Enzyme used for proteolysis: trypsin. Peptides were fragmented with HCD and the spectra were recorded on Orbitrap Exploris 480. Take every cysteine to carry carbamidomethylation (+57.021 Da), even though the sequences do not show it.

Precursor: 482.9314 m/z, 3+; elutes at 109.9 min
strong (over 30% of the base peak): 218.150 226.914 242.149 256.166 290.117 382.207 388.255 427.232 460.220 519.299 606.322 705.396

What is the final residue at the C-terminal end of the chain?
Lysine [K].

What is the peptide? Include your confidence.
1. LGANAMLAVSMAVAK | 99%

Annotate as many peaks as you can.
  218.150 y2
  705.396 y7
  606.322 y6
  242.149 b3
  427.232 b5
  388.255 y4
  519.299 y5
  290.117 int. SMA

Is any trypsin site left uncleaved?
Count: 0.

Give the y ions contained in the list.
y2, y4, y5, y6 and y7.

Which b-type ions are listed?
b3 and b5.